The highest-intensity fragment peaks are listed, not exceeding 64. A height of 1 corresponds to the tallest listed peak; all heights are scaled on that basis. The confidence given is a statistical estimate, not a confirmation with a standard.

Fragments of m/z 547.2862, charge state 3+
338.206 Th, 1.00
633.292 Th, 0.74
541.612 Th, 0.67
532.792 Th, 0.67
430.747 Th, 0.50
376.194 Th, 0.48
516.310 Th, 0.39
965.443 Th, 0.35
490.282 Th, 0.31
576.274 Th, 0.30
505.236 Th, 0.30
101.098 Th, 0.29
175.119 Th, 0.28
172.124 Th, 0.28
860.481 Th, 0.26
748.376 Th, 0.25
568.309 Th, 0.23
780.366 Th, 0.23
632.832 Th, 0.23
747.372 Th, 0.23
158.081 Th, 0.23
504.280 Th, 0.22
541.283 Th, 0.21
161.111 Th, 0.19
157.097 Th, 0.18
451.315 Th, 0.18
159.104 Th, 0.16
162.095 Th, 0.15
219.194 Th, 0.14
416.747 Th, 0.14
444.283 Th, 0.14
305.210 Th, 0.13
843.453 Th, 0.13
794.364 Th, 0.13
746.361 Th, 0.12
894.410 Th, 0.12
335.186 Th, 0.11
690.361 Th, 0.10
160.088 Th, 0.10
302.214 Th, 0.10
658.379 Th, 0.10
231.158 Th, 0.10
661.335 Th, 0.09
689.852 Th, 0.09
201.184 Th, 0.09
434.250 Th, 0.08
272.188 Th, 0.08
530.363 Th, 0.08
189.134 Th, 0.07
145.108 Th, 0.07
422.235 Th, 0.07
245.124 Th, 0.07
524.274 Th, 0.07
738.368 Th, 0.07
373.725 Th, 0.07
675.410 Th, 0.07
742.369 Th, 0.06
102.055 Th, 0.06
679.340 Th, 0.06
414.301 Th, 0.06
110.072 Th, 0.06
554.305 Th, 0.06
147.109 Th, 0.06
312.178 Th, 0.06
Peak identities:
m/z 175.119: y1
m/z 160.088: y3(2+)
m/z 376.194: y4
m/z 505.236: y5
m/z 576.274: y6
m/z 633.292: y7
m/z 780.366: y8
m/z 894.410: y9
m/z 965.443: y10
m/z 231.158: b1(2+)
m/z 675.410: b3
m/z 338.206: b3(2+)
m/z 373.725: b4(2+)
m/z 860.481: b5
m/z 430.747: b5(2+)
m/z 504.280: b6(2+)
m/z 532.792: b7(2+)
m/z 568.309: b8(2+)
m/z 632.832: b9(2+)
m/z 661.335: b10(2+)
m/z 689.852: b11(2+)
m/z 245.124: y2-NH3
m/z 658.379: b3-NH3
m/z 843.453: b5-NH3
m/z 422.235: b5-NH3(2+)
m/z 524.274: b7-NH3(2+)
m/z 541.283: precursor-H2O(3+)
m/z 541.612: precursor-NH3(3+)
m/z 102.055: imm. E
m/z 305.210: cleaved tag
Match: [iTRAQ8plex]-RVDANFGAEGGSR (99%)
PTMs: an iTRAQ 8-plex tag on the N-terminus; Chemical formula: C61[13C]7H110N23[15N]O23; Bond coverage: 11 of 12; From protein: P-type sodium-transporting ATPase4 (PTTT1_LOCUS47481, A0A8J9TEE4); Residues: 494-506; Neutral mass: 1638.837 Da; Order taken from the database: V2-D3

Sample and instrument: Taxon: Phaeodactylum tricornutum. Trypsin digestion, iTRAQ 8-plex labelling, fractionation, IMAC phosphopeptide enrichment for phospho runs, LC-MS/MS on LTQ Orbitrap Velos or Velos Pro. Sample details: material: cells. The digesting enzyme was trypsin. Tandem mass spectra were obtained on LTQ Orbitrap Velos.